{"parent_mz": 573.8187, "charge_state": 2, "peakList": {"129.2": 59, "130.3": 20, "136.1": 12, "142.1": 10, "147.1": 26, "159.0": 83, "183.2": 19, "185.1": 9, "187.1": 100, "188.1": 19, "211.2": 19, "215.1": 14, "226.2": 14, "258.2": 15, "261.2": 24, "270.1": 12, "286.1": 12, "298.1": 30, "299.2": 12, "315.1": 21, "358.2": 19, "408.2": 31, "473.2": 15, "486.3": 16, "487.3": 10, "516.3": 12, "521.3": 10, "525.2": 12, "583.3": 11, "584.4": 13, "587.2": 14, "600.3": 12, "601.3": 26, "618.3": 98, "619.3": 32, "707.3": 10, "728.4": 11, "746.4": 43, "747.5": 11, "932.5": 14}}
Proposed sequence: DVWKPLFNK (confidence 0.99)
PTMs: none
Molecular formula: C56H83N13O13
Theoretical neutral mass: 1145.6233 Da
Error: -0.4 ppm
Explained intensity: 61%
Cleavages seen: 8 of 8
Source protein: Lipase, class 3 (Tery_1685, Q114W8)
Protein positions: 119-127
Peak labels: 147.1 y1 | 261.2 y2 | 408.2 y3 | 521.3 y4 | 618.3 y5 | 746.4 y6 | 932.5 y7 | 516.3 y8++ | 215.1 b2 | 129.2 y1-H2O | 601.3 y5-NH3 | 187.1 a2 | 159.0 W immonium | 619.3 y5 isotope | 747.5 y6 isotope

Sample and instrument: The biological material was derived from Trichodesmium erythraeum IMS101. Sample conditions: strain: IMS101. Cleavage enzyme: trypsin. For these measurements the instrument was Orbitrap Fusion. Fragment masses are of low resolution, good to about 0.5 m/z.